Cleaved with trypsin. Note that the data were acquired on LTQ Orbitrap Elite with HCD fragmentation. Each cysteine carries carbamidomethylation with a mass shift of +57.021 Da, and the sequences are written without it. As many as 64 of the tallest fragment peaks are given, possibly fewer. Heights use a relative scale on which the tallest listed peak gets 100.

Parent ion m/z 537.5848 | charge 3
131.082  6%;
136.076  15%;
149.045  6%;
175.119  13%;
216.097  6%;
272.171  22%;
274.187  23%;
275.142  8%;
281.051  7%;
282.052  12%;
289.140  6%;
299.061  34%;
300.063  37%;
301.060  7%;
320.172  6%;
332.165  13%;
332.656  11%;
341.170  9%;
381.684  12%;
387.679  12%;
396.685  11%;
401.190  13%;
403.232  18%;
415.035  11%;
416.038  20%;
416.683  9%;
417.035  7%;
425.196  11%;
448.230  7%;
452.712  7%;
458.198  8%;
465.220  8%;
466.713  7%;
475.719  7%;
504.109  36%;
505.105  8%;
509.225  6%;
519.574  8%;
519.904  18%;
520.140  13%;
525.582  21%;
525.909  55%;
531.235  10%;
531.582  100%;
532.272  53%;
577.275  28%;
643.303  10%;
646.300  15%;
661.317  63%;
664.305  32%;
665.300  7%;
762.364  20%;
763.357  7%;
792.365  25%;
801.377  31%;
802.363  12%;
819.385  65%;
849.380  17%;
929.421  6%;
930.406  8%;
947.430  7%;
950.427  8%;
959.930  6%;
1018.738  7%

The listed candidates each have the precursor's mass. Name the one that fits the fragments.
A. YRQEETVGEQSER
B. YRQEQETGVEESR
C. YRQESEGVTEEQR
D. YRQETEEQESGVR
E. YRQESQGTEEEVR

Chosen: E (YRQESQGTEEEVR).

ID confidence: near certain, 99%
Marked peaks: parent-H2O(3+) (531.582); y7 (819.385); y5 (661.317); y4 (532.272); b5 (664.305); y7-H2O (801.377); b4 (577.275); b6 (792.365); y2 (274.187); y6 (762.364); y3 (403.232); b7 (849.380); y11(2+) (646.300); imm(Y) (136.076); y7-H2O(2+) (401.190); y1 (175.119); y6(2+) (381.684); y7-NH3 (802.363); b6-H2O(2+) (387.679); b6(2+) (396.685); b5(2+) (332.656); b7(2+) (425.196); b9-H2O(2+) (531.235); y5-H2O (643.303); b7-NH3(2+) (416.683); y8-NH3 (930.406); y8-H2O(2+) (465.220); b8 (950.427); b3 (448.230); b8-H2O(2+) (466.713); b8(2+) (475.719); y8 (947.430); y9-NH3(2+) (509.225); b4(2+) (289.140); internal SQ (216.097); y8-H2O (929.421); b2 (320.172)